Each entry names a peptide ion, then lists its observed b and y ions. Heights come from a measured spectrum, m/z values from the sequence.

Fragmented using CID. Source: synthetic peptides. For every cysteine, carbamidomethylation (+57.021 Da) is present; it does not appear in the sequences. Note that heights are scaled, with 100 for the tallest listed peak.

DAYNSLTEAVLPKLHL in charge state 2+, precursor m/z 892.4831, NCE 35
269.161 6 y2
350.135 2 b3
382.245 6 y3
464.178 2 b4
510.340 6 y4
551.210 6 b5
607.393 100 y5
617.382 1 y11 2+
660.898 3 y12 2+
664.294 5 b6
717.919 8 y13 2+
720.477 66 y6
765.341 4 b7
799.451 12 y14 2+
819.545 22 y7
826.936 28 b15 2+
834.970 14 y15 2+
894.384 1 b8
965.421 16 b9
1019.625 19 y9
1064.490 25 b10
1120.672 39 y10
1177.573 16 b11
1233.757 10 y11
1320.789 7 y12
1434.832 2 y13
1515.805 10 b14

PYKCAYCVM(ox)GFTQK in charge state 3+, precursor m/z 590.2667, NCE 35
261.123 10 b2
275.171 2 y2
310.647 3 b5 2+
364.176 11 y6 2+
376.219 14 y3
389.218 8 b3
392.178 12 b6 2+
413.710 14 y7 2+
472.194 24 b7 2+
493.725 20 y8 2+
521.728 24 b8 2+
523.287 16 y4
549.249 14 b4
575.257 31 y9 2+
580.309 72 y5
595.246 3 b9 2+
610.776 2 y10 2+
620.286 11 b5
623.756 6 b10 2+
690.791 5 y11 2+
697.291 6 b11 2+
727.344 80 y6
747.814 6 b12 2+
754.838 100 y12 2+
783.349 18 b6
811.844 19 b13 2+
826.413 37 y7
836.370 66 y13 2+
943.380 11 b7
986.443 18 y8
1042.448 8 b8
1149.507 3 y9
1220.544 1 y10

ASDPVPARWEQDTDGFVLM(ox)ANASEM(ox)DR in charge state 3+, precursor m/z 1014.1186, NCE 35
419.672 2 y7 2+
437.181 7 y3
455.190 1 y8 2+
470.225 5 b5
528.708 2 y9 2+
555.272 2 b10 2+
566.224 12 y4
567.277 4 b6
585.250 10 y10 2+
619.302 2 b11 2+
634.784 5 y11 2+
638.314 4 b7
653.256 45 y5
676.815 3 b12 2+
708.318 5 y12 2+
724.293 20 y6
727.339 4 b13 2+
736.829 3 y13 2+
784.852 9 b14 2+
794.416 7 b8
813.363 6 b15 2+
838.336 46 y7
844.866 5 y15 2+
886.897 47 b16 2+
902.380 6 y16 2+
909.373 52 y8
936.432 74 b17 2+
966.409 8 y17 2+
980.495 8 b9
992.974 100 b18 2+
1030.930 3 y18 2+
1056.408 45 y9
1066.491 41 b19 2+
1102.010 34 b20 2+
1109.537 7 b10
1123.970 4 y19 2+
1159.031 23 b21 2+
1169.493 74 y10
1194.550 60 b22 2+
1202.021 4 y20 2+
1237.596 10 b11
1268.561 23 y11
1286.066 16 y22 2+
1302.587 14 b24 2+
1335.600 5 y23 2+
1352.623 8 b12
1376.105 8 b25 2+
1384.126 7 y24 2+
1415.629 6 y12
1433.618 12 b26 2+
1441.640 2 y25 2+
1453.671 4 b13
1472.651 10 y13
1485.156 2 y26 2+
1568.698 6 b14
1587.678 1 y14
1625.719 4 b15
1772.787 6 b16
1871.856 7 b17

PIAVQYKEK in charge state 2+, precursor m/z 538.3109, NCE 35
211.144 17 b2
276.155 4 y2
282.181 16 b3
381.250 7 b4
397.724 1 y6 2+
404.250 3 y3
433.243 11 y7 2+
465.258 3 b8 2+
489.785 13 y8 2+
509.308 6 b5
567.314 11 y4
672.372 5 b6
695.372 19 y5
794.441 23 y6
800.466 6 b7
865.478 100 y7
929.509 9 b8
978.562 6 y8

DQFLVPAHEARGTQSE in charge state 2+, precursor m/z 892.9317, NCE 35
363.151 1 y3
391.161 15 b3
504.245 12 b4
507.734 2 y9 2+
591.779 9 y11 2+
603.314 8 b5
641.313 4 y12 2+
677.321 2 y6
697.855 2 y13 2+
748.358 5 y7
771.404 7 b7
775.889 5 b14 2+
819.405 5 b15 2+
835.418 11 y15 2+
877.401 4 y8
1014.460 5 y9
1037.505 2 b9
1085.497 2 y10
1182.550 100 y11
1264.643 2 b11
1281.618 8 y12
1394.702 2 y13

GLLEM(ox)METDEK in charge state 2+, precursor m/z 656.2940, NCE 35
276.155 15 y2
284.197 14 b3
391.182 21 y3
413.239 11 b4
450.178 3 y7 2+
492.230 47 y4
514.699 9 y8 2+
560.275 15 b5
571.241 100 y9 2+
621.273 29 y5
627.783 22 y10 2+
691.315 12 b6
752.313 33 y6
820.358 32 b7
899.349 53 y7
921.406 20 b8
1028.391 58 y8
1036.433 20 b9
1141.475 16 y9
1165.475 19 b10

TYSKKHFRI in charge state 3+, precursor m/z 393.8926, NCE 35
132.102 1 y1
265.118 7 b2
286.669 14 y4 2+
350.716 12 y5 2+
373.203 8 b6 2+
414.764 2 y6 2+
435.271 5 y3
458.280 100 y7 2+
524.788 9 b8 2+
539.811 14 y8 2+
572.330 5 y4
608.340 3 b5
700.425 2 y5

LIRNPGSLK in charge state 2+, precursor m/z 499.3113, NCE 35
147.113 8 y1
227.175 4 b2
260.197 16 y2
326.200 2 b6 2+
347.229 13 y3
369.716 7 b7 2+
383.277 15 b3
386.227 9 y7 2+
426.259 6 b8 2+
442.769 11 y8 2+
594.372 2 b5
615.346 11 y6
651.394 14 b6
738.426 51 b7
771.447 22 y7
851.510 100 b8
884.531 1 y8

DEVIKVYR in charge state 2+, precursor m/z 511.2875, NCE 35
175.119 5 y1
245.077 69 b2
283.176 6 y4 2+
293.166 4 b5 2+
338.182 23 y2
339.719 11 y5 2+
342.700 2 b6 2+
344.145 57 b3
389.253 70 y6 2+
424.232 1 b7 2+
437.251 51 y3
453.774 69 y7 2+
457.229 11 b4
565.346 100 y4
585.324 1 b5
678.430 85 y5
684.393 8 b6
777.498 22 y6
847.456 3 b7

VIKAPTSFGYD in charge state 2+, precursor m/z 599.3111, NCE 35
213.160 12 b2
297.108 7 y2
341.255 16 b3
354.130 5 y3
412.292 17 b4
451.261 3 b9 2+
493.235 4 y9 2+
501.198 10 y4
509.345 3 b5
532.792 26 b10 2+
549.777 9 y10 2+
588.230 8 y5
610.392 5 b6
689.278 5 y6
697.424 11 b7
786.330 31 y7
844.493 19 b8
857.368 100 y8
901.514 18 b9
985.463 89 y9
1064.578 2 b10
1098.547 2 y10

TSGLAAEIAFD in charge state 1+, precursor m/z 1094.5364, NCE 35
430.230 1 b5
465.234 2 y4
501.267 5 b6
594.277 11 y5
630.309 16 b7
665.314 6 y6
736.351 2 y7
743.393 45 b8
814.430 61 b9
849.435 2 y8
906.457 4 y9
961.499 100 b10

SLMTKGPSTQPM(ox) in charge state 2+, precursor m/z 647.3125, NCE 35
201.123 3 b2
263.106 76 y2
332.164 4 b3
391.165 13 y3
433.212 17 b4
481.734 5 y9 2+
492.212 3 y4
547.254 48 y10 2+
561.307 15 b5
564.790 3 b11 2+
579.244 1 y5
603.797 1 y11 2+
618.328 12 b6
676.297 15 y6
715.381 3 b7
733.319 50 y7
802.413 8 b8
861.413 13 y8
903.460 29 b9
962.461 20 y9
1031.519 100 b10
1093.502 6 y10

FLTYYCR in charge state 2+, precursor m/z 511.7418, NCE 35
175.119 1 y1
261.160 31 b2
335.150 3 y2
362.207 12 b3
381.666 6 y5 2+
438.208 1 y6 2+
498.213 16 y3
525.271 2 b4
661.276 20 y4
688.334 1 b5
762.324 100 y5
848.365 1 b6